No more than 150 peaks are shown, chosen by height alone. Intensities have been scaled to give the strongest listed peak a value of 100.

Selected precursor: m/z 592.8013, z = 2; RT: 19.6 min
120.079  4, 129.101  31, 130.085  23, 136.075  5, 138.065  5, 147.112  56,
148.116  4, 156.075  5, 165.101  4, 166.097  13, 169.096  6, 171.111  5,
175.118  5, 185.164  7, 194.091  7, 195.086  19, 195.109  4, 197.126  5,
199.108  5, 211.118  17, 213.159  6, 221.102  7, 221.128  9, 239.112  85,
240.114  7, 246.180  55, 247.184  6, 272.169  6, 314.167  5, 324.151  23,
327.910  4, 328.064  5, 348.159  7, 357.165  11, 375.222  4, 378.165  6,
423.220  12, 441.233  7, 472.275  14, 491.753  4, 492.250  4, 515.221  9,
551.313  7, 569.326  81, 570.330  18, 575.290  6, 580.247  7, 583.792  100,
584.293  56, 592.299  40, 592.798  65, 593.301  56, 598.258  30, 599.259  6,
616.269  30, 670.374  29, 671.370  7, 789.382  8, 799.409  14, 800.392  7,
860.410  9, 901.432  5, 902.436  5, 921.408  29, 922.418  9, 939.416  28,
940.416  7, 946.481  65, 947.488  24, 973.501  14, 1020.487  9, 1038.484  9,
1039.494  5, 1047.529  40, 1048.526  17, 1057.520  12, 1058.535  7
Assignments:
* 583.79 = precursor-H2O++
* 239.11 = b2
* 569.33 = y5
* 946.48 = y8
* 592.80 = precursor++
* 593.30 = precursor++ M+1
* 147.11 = y1
* 584.29 = precursor-H2O++ M+1
* 246.18 = y2
* 1047.53 = y9
* 129.10 = y1-H2O
* 598.26 = b5-H2O
* 616.27 = b5
* 921.41 = b8-H2O
* 670.37 = y6
* 939.42 = b8
* 947.49 = y8 M+1
* 324.15 = PPE internal
* 130.09 = y1-NH3
* 570.33 = y5 M+1
* 1048.53 = y9 M+1
* 211.12 = a2
* 799.41 = y7
* 472.28 = y4
* 423.22 = PPEV internal
* 357.17 = b6++
* 515.22 = b4
* 922.42 = b8-H2O M+1
* 1038.48 = b9
* 240.11 = b2 M+1
* 551.31 = y5-H2O
* 348.16 = b6-H2O++
* 940.42 = b8 M+1
* 221.10 = b2-H2O
* 599.26 = b5-H2O M+1
* 378.17 = TFE internal
* 247.18 = y2 M+1
* 1039.49 = b9 M+1
* 199.11 = TP internal
* 171.11 = TP-CO internal
* 120.08 = immonium F
* 148.12 = y1 M+1
* 375.22 = y3
Possible sequences:
1) HTFETPPEVK (99%)
Formula: C54H81N13O17; Theoretical neutral mass: 1183.5873 Da; Error: +0.6 ppm; Cleavages seen: 9 of 9; Peptide ends: one end was not made by the enzyme; Residues the ladder does not order: none

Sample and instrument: Digestion enzyme: trypsin. Fragment spectra were generated by HCD and measured on Orbitrap Exploris 480.